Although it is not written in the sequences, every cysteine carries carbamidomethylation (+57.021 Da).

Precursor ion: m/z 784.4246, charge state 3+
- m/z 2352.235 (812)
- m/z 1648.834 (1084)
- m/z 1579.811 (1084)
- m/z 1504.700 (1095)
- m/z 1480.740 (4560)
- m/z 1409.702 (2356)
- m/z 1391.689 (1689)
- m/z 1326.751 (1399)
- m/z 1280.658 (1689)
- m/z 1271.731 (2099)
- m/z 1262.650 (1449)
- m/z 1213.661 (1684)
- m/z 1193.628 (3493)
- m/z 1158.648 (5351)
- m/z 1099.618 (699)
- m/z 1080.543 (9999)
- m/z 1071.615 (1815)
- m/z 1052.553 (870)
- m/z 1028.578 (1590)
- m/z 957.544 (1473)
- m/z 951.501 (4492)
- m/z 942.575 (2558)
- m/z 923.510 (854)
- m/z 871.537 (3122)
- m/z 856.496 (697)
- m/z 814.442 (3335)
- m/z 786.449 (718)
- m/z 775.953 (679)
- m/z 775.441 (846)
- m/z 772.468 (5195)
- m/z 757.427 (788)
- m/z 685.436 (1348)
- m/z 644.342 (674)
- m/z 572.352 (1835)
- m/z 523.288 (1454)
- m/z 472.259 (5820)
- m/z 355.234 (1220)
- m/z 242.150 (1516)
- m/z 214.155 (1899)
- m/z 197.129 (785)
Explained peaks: 572.352 -> y6, 685.436 -> y7 +I, 772.468 -> y8 +S, 871.537 -> y9 +V, 942.575 -> y10 +A, 1071.615 -> y11 +E, 1158.648 -> y12 +S, 1271.731 -> y13 +I, 644.342 -> b6, 814.442 -> b8 +GL, 951.501 -> b9 +H, 1080.543 -> b10 +E, 1193.628 -> b11 +I, 1280.658 -> b12 +S, 1409.702 -> b13 +E, 1480.740 -> b14 +A, 1579.811 -> b15 +V, 197.129 -> b2-H2O, 1262.650 -> b12-H2O, 1391.689 -> b13-H2O, 1648.834 -> b16-H2O, 786.449 -> a8, 923.510 -> a9, 1052.553 -> a10
Proposed peptide: TLRESGGLHEISEAVSIAAIAAR
Estimated probability: 99%
Runners-up: none found
Formula: C100H171N31O34
Mass error: -3.6 ppm
Bonds covered: 11 of 22
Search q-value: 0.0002
From protein: Methyl-accepting transducer domain-containing protein (NVIE_028690, A0A060HKV1)
Organism: Nitrososphaera viennensis
Neutral mass: 2350.252 Da
Order not fixed by the main ion series: T1-G6, G7-L8, A18-R23

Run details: Organism of origin: Nitrososphaera viennensis EN76. The peptides come from proteins digested with trypsin. Tandem mass spectra were obtained on Q Exactive Plus. Multiply charged fragments may be listed at their singly charged m/z, since the data were charge-deconvoluted.